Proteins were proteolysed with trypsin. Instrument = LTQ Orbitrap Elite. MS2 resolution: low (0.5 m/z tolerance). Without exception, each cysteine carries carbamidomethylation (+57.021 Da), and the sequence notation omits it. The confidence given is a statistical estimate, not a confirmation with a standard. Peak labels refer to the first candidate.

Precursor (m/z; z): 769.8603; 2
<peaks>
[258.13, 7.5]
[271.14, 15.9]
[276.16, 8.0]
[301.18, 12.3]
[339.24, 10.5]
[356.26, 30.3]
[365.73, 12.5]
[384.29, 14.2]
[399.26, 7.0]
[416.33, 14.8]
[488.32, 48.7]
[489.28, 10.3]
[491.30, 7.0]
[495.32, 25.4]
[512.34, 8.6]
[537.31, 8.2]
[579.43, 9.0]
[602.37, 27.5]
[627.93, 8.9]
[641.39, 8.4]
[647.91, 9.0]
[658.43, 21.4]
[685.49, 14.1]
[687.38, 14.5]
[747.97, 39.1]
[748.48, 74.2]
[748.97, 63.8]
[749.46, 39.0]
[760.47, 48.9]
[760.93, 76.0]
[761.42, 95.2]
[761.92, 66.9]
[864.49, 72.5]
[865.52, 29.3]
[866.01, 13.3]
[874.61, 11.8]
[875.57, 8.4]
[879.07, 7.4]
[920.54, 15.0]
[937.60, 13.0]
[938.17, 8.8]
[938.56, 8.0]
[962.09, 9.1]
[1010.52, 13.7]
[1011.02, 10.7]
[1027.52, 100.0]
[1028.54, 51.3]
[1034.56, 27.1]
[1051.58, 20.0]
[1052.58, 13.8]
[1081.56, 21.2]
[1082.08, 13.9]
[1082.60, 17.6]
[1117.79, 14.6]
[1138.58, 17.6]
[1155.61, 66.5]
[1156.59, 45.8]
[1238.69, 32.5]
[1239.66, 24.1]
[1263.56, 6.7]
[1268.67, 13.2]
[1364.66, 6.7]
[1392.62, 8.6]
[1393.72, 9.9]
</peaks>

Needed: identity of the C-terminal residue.
K = lysine.

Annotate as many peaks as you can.
1027.52 = y8, 760.93 = prec-H2O 2+, 864.49 = y7, 1155.61 = y9, 1028.54 = y8 13C, 488.32 = y4, 1156.59 = y9 13C, 749.46 = y6, 865.52 = y7 13C, 602.37 = y5, 1034.56 = b9-NH3, 495.32 = b5-NH3, 658.43 = b6-NH3, 1051.58 = b9, 1138.58 = y9-NH3, 271.14 = b3, 920.54 = b8-NH3, 384.29 = b4, 1052.58 = b9 13C, 1010.52 = y8-NH3, 1268.67 = y10, 937.60 = b8, 489.28 = y4 13C, 1392.62 = b12, 512.34 = b5, 276.16 = y2, 258.13 = y2-H2O, 1263.56 = b11

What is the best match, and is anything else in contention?
1. VGNIQYDFNPDEK - near certain

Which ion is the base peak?
m/z 1027.52 represents y8, namely the last 8 residues (YDFNPDEK), charge 1+.

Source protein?
Thiosulfohydrolase SoxB (BAE27_09565, A0A1E7YLW4), residues 484 to 496; it is shared, with other genes numbering 2.